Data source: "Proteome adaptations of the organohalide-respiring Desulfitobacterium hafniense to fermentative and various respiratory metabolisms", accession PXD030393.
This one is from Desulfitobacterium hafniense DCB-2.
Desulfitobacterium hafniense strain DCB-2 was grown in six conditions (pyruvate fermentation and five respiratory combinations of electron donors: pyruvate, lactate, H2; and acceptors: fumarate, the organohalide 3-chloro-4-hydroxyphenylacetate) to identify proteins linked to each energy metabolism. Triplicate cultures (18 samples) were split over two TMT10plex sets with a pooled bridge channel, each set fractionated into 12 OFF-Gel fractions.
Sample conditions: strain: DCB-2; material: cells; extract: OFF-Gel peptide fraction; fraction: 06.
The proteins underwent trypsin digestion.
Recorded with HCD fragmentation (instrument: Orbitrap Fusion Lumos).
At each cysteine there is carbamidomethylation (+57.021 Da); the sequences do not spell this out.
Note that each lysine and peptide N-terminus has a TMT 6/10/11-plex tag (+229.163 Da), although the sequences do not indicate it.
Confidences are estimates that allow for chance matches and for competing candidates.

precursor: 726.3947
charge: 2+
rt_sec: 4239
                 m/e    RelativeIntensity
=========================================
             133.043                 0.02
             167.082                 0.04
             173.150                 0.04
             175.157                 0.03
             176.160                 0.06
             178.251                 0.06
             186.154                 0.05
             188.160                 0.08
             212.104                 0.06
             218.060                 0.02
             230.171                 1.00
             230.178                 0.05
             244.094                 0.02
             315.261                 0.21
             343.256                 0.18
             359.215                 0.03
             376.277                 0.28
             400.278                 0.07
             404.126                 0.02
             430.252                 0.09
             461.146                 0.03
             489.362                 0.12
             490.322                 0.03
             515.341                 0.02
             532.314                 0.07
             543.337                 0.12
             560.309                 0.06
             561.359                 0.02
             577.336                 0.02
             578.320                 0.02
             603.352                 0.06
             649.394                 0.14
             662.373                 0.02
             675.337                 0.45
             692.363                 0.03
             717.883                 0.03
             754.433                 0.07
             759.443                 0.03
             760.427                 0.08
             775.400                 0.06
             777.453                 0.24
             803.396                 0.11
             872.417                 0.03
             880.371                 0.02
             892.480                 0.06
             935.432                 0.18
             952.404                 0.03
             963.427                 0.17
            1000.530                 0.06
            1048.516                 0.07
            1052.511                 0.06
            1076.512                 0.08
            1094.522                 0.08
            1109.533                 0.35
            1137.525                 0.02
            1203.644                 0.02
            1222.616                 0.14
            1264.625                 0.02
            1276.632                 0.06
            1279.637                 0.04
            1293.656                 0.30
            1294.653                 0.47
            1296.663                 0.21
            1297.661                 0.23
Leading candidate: IGCDQCLK, 0.99
Chemical formula: C55[13C]8H108N14[15N]2O18S2 | Theoretical neutral mass: 1450.7678 Da | Explained intensity: 60% | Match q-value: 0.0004 | Precursor neutral mass: 1450.775 Da | Order not fixed by the main ion series: none
Fragment assignments: 133.043 = imm(C(cam)); 230.171 = tag ion; 315.261 = a1; 343.256 = b1; 376.277 = y1; 400.278 = b2; 404.126 = internal CDQ; 461.146 = internal GCDQ; 489.362 = y2; 532.314 = a3; 560.309 = b3; 649.394 = y3; 675.337 = b4; 717.883 = p-NH3 2+; 759.443 = y4-H2O; 760.427 = y4-NH3; 775.400 = a5; 777.453 = y4; 803.396 = b5; 892.480 = y5; 935.432 = a6; 963.427 = b6; 1048.516 = a7; 1052.511 = y6; 1076.512 = b7; 1109.533 = y7